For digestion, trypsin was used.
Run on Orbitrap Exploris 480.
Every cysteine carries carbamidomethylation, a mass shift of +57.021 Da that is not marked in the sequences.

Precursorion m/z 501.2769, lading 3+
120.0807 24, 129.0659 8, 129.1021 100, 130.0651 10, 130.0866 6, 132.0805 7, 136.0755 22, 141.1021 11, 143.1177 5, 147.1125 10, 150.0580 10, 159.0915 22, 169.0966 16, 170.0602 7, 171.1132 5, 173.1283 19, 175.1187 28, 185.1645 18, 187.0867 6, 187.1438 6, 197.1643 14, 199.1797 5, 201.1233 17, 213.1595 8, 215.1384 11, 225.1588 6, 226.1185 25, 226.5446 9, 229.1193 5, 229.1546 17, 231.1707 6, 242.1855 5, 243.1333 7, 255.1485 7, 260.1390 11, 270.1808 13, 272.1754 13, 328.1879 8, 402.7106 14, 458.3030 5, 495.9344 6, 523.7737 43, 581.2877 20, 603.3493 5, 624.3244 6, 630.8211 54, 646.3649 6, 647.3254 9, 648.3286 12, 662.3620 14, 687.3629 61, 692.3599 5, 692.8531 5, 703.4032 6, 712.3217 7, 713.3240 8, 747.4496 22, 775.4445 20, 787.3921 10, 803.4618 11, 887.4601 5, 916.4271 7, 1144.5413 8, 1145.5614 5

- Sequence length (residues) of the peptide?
  It has 11 residues.

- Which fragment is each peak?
  175.1187 [y1 +R], 402.7106 [y5++], 523.7737 [y7++ +LE], 581.2877 [y8++ +D], 630.8211 [y9++ +V], 687.3629 [y10++ +L], 242.1855 [b2 +KL], 624.3244 [y4-NH3], 787.3921 [y5-NH3], 916.4271 [y6-NH3], 1144.5413 [y8-NH3], 225.1588 [b2-NH3], 328.1879 [LVD internal], 120.0807 [F immonium], 136.0755 [Y immonium]

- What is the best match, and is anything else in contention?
  KLVDLEYYFRR - firm

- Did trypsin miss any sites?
  2, located after K1 and R10.

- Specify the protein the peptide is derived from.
  endopeptidase La (Ferpe_1974, H9UES9), residues 280 to 290.

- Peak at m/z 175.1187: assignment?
  Ion y1 is the peak at m/z 175.1187: the last residue (R), charge 1+.